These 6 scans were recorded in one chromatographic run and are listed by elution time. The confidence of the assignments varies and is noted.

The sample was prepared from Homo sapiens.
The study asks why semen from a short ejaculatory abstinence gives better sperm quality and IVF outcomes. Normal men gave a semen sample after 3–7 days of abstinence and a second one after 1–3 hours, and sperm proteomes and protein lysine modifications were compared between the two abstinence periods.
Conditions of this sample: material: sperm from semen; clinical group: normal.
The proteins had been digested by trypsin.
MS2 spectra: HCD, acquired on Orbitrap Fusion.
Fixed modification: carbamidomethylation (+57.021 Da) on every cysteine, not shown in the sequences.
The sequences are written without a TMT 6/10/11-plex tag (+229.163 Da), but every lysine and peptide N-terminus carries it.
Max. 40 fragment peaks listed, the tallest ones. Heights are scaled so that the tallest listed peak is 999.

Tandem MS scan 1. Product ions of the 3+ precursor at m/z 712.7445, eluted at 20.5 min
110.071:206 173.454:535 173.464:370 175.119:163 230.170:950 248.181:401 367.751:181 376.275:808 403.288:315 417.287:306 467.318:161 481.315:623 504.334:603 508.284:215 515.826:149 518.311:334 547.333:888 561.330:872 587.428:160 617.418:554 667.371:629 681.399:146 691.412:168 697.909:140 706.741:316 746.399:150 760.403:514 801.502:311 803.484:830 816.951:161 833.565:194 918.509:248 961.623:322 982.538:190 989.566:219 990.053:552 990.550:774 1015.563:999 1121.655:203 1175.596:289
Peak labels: 376.275 (y1 +K) | 504.334 (y2 +Q) | 617.418 (y3 +L) | 803.484 (y5 +GE) | 918.509 (y6 +D) | 1015.563 (y7 +P) | 508.284 (y7 2+) | 1175.596 (y8 +C) | 587.428 (b1 +K) | 367.751 (b2 2+ +F) | 833.565 (b3 +V) | 417.287 (b3 2+) | 961.623 (b4 +Q) | 481.315 (b4 2+) | 1121.655 (b5 +C) | 561.330 (b5 2+) | 667.371 (b7 2+ +PD) | 760.403 (b9 2+ +GE) | 816.951 (b10 2+ +L) | 706.741 (p-H2O 3+) | 230.170 (tag ion)
Hits:
1. KFVQCPDGELQK | near certain, 99%
Formula: C87[13C]12H161N20[15N]3O26S
Peptide ends: one end was not made by the enzyme

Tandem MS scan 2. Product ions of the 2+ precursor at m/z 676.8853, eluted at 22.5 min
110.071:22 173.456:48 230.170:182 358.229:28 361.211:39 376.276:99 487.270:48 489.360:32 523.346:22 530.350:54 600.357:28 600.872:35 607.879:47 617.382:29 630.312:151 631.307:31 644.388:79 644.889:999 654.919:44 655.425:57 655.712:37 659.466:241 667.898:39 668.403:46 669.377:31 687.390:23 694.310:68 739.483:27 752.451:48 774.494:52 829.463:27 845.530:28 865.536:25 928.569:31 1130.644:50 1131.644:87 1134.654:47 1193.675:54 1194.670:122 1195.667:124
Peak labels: 376.276 (y1 +K) | 489.360 (y2 +L) | 659.466 (y4 +GI) | 774.494 (y5 +N(+0.98)) | 845.530 (y6 +A) | 361.211 (b1 +M) | 694.310 (b4 +M(+15.99)AN(+0.98)) | 928.569 (y7-CH4SO) | 630.312 (b4-CH4SO) | 644.889 (p-CH4SO 2+) | 230.170 (tag ion)
Hits:
1. MM(+15.99)AN(+0.98)GILK | very likely, 90%
2. M(+15.99)MAN(+0.98)GILK | long shot, 10%
The doubt is over which residue is modified.
Formula: C53[13C]8H107N11[15N]2O16S2

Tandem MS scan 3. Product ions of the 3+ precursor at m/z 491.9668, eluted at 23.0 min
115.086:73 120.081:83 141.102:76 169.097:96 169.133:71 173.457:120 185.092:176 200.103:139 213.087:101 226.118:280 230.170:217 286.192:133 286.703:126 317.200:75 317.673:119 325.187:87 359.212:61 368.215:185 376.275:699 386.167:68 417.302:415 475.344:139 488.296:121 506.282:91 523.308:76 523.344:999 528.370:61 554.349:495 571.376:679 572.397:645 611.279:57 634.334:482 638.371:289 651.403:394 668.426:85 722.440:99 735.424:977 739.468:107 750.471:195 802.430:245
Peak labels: 376.275 (y1 +K) | 475.344 (y2 +V) | 572.397 (y3 +P) | 286.703 (y3 2+) | 359.212 (b1 +E) | 506.282 (b2 +F) | 634.334 (b3 +Q) | 802.430 (b5 +PA) | 120.081 (F immonium) | 230.170 (tag ion)
Hits:
1. EFQPAVPVK selected as M+1 | near certain, 99%
Formula: C64[13C]8H115N13[15N]2O17

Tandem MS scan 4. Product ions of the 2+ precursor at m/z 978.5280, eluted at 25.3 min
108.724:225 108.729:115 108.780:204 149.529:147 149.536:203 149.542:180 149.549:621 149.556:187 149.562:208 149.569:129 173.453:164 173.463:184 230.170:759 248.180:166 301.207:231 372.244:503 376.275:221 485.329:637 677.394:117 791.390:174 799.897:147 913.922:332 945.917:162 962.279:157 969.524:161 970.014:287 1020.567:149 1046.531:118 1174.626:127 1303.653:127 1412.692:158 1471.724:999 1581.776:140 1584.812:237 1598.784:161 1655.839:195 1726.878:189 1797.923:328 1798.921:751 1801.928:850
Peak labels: 376.275 (y1 +K) | 1046.531 (y6) | 1471.724 (y10) | 1584.812 (y11 +L) | 1655.839 (y12 +A) | 301.207 (b1 +A) | 372.244 (b2 +A) | 485.329 (b3 +L) | 1174.626 (b9) | 969.524 (p-H2O 2+) | 970.014 (p-NH3 2+) | 230.170 (tag ion)
Hits:
1. AALPAQELEEYNK, carrying a sodium ion in place of a proton (+21.982 Da) at an undetermined site | very likely, 90%

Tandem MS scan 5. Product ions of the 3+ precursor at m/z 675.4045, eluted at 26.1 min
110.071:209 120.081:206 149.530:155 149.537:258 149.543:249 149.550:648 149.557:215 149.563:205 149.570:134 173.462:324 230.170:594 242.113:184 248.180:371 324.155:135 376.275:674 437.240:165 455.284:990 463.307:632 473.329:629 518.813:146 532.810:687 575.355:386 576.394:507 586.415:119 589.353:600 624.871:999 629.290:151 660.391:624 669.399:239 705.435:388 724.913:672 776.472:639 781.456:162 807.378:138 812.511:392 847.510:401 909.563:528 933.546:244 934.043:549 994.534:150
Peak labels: 376.275 (y1 +K) | 463.307 (y2 +S) | 576.394 (y3 +L) | 705.435 (y4 +E) | 776.472 (y5 +A) | 847.510 (y6 +A) | 532.810 (b5 2+) | 589.353 (b6 2+ +L) | 624.871 (b7 2+ +A) | 660.391 (b8 2+ +A) | 724.913 (b9 2+ +E) | 781.456 (b10 2+ +L) | 669.399 (p-H2O 3+) | 230.170 (tag ion)
Hits:
1. KTASW(+31.99)LAAELSK | very likely, 85%
2. none of these | long shot, 15%
Formula: C83[13C]12H157N18[15N]3O26

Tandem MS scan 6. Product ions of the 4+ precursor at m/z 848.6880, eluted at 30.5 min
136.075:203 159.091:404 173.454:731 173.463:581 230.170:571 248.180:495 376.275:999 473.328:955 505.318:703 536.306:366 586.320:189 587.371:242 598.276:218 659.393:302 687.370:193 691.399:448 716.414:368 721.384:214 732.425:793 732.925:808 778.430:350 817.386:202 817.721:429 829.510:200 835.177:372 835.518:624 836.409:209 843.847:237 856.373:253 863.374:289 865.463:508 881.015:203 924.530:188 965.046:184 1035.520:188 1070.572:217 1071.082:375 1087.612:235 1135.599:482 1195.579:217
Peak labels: 376.275 (y1 +K) | 505.318 (y2 +E) | 691.399 (y3 +W) | 778.430 (y4 +S) | 865.463 (y5 +S) | 659.393 (b4) | 732.425 (b8 2+) | 881.015 (b11 2+ +PSI) | 924.530 (b12 2+ +S) | 1070.572 (b14 2+ +YE) | 136.075 (Y immonium) | 159.091 (W immonium) | 230.170 (tag ion) | 732.925 (b8 2+ isotope) | 1071.082 (b14 2+ isotope)
Hits:
1. TSLQWFNKPSISYEEQ(+0.98)ESSWEK | toss-up, 50%
2. TSLQWFNKPSISYEEQESSWEK selected as M+1 | long shot, 20%
3. TSLQWFN(+0.98)KPSISYEEQESSWEK | long shot, 5%
4. none of these | long shot, 25%